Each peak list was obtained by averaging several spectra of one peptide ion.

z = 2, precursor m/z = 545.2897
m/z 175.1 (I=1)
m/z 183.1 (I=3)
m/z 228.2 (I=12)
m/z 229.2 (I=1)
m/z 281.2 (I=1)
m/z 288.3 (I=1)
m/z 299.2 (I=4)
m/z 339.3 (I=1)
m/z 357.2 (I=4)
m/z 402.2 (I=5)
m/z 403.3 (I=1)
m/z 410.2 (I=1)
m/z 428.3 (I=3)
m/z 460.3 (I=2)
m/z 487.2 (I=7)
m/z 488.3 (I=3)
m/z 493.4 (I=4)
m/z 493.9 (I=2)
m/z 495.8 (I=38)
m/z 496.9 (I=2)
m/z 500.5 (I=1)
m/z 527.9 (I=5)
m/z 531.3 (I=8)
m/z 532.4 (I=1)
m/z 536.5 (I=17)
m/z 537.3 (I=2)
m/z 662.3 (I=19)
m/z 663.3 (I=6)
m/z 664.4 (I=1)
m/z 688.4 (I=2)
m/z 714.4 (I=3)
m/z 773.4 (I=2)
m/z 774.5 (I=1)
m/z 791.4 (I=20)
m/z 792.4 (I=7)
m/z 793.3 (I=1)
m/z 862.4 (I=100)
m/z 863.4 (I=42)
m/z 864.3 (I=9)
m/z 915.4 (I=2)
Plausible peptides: {"VKAEMENLR": "high"}
Formula: C45H80N14O15S | Intensity explained: 83% | Protein match: Protein GrpE (grpE, P09372) | Location: 65-73 | Residues whose order the peaks leave open: M5-E6, N7-L8
Fragment matches: 175.1 [y1+]; 228.2 [b2+]; 281.2 [b3-H2O+]; 299.2 [b3+]; 402.2 [y3+]; 403.3 [y3+ iso1]; 410.2 [b4-H2O+]; 428.3 [b4+]; 495.8 [y8++]; 536.5 [parent-H2O++]; 662.3 [y5+]; 663.3 [y5+ iso1]; 688.4 [b6+]; 773.4 [y6-H2O+]; 774.5 [y6-H2O+ iso1]; 791.4 [y6+]; 792.4 [y6+ iso1]; 862.4 [y7+]; 863.4 [y7+ iso1]; 915.4 [b8+]

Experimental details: The sample comes from Escherichia coli. Fragmentation = CID. Fragment masses are of low resolution, good to about 0.5 m/z.